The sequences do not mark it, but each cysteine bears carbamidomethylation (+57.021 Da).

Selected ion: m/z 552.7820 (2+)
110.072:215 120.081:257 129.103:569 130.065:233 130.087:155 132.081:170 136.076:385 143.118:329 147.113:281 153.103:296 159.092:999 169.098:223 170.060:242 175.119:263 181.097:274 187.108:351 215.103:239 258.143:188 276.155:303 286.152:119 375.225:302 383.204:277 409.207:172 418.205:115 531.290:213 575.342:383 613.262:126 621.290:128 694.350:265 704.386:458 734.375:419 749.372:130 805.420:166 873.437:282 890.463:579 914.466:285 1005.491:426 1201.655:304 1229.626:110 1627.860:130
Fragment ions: 129.10 is y(1)-H2O | 130.09 is y(1)-NH3 | 147.11 is y(1) | 159.09 is immonium W | 187.11 is a(2) | 215.10 is b(2) | 258.14 is y(2)-H2O | 276.16 is y(2) | 375.23 is y(3) | 575.34 is y(5) | 613.26 is b(5)-H2O | 704.39 is y(6) | 873.44 is y(7)-NH3 | 890.46 is y(7) | 1005.49 is y(8)
Sequence: VDWETVVEK 99%
Mods: none | Precursor mass error: -0.4 ppm | Share of listed intensity explained: 50% | Bonds covered: 7 of 8 | Species: Trypanosoma brucei | Observed mass: 1103.549 Da | Order not shown by the fragments: T5-V6

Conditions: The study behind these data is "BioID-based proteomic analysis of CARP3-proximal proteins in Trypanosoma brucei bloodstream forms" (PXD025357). Source organism: Trypanosoma brucei. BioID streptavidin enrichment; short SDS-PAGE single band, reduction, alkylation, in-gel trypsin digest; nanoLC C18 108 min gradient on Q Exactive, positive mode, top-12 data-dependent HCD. Digestion enzyme: trypsin. Tandem mass spectra were obtained on Q Exactive. Note that fragments of known charge are reported as if singly charged.